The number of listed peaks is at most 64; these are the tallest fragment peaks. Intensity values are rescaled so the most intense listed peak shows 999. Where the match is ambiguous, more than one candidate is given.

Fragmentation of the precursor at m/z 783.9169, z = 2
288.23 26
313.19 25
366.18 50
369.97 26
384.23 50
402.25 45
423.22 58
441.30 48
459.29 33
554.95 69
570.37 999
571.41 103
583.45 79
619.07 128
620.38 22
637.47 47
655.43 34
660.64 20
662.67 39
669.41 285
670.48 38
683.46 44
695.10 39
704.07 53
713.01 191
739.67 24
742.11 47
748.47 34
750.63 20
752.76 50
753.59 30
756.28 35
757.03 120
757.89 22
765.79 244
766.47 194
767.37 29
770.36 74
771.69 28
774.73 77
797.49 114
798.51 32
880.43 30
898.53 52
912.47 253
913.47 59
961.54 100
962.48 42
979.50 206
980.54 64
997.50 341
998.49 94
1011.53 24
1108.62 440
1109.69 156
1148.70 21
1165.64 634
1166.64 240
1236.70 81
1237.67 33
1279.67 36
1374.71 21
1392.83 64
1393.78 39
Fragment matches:
288.23: y2
313.19: b4-18
384.23: b5-18
402.25: b5
441.30: b6-18
459.29: b6
554.95: y10^2
570.37: y5
571.41: y5 13C
583.45: y11^2
619.07: y12^2
637.47: b8-18
655.43: b8
669.41: y6
670.48: y6 13C
713.01: y14^2
748.47: y15^2
770.36: b9
797.49: y7
798.51: y7 13C
880.43: b10-18
898.53: b10
912.47: y8
913.47: y8 13C
979.50: b11-18
997.50: b11
998.49: b11 13C
1011.53: y9
1108.62: y10
1109.69: y10 13C
1148.70: y11-17
1165.64: y11
1166.64: y11 13C
1236.70: y12
1237.67: y12 13C
1279.67: b14
1374.71: b15-18
1392.83: b15
1393.78: b15 13C
Interpretation: AASTAGPVDQVPNALR (confident, 99%)
PTMs: none
Formula: C66H111N21O23
Share of listed intensity explained: 78%
Cleavages seen: 12 of 15
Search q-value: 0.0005
Order not fixed by the main ion series: S3-T4, P12-A14

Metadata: The sample is from Mycobacterium tuberculosis variant bovis BCG. The sample: strain: BCG; material: membrane vesicles; extract: SDS-PAGE in-gel tryptic digest. Cleaved with trypsin. For these measurements the instrument was LTQ Orbitrap Velos Pro. The fragment scans are low resolution (about ±0.5 m/z).